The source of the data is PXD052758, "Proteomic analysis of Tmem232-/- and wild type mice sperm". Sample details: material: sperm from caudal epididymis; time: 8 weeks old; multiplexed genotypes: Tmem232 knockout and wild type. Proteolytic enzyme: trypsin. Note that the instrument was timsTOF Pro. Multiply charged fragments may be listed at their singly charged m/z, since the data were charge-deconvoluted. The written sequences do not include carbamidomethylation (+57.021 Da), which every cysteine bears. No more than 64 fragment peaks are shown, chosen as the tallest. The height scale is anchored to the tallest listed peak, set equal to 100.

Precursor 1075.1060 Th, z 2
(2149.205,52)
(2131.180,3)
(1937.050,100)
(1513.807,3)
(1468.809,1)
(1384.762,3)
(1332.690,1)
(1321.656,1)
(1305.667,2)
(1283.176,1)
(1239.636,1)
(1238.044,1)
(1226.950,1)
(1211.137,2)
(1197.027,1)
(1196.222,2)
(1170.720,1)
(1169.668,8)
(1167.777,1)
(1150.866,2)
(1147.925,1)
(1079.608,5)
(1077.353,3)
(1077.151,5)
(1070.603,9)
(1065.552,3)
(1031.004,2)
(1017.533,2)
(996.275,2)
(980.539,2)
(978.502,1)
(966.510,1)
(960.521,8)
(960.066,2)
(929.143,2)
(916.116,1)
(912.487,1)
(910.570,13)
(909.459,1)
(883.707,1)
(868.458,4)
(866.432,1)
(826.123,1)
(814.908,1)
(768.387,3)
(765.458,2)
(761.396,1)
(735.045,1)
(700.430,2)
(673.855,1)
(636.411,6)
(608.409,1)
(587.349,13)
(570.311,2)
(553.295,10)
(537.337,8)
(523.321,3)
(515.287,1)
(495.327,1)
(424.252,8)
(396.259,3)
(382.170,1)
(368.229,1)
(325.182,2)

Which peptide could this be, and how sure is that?
VIPNLVESQVCPLIGEILR (very high, 99%)

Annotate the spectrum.
396.259	a4
424.252	b4
537.337	b5
553.295	int PNLVE
587.349	y5
608.409	a6
636.411	b6
700.430	y6
765.458	b7
910.570	y8
960.521	y17-17^2
980.539	b9
1070.603	y9
1079.608	b10
1169.668	y10
1239.636	b11
1384.762	y12
1513.807	y13
1937.050	y17
2149.205	parent

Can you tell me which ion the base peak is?
m/z 1937.050 = y17; the last 17 residues (PNLVESQVCPLIGEILR), charge 1+.

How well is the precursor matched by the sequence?
Error -0.1 ppm vs. calculated m/z 1075.1061.

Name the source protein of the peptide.
BPI fold-containing family A member 3 (Bpifa3, Q9D9J8), residues 199 to 217.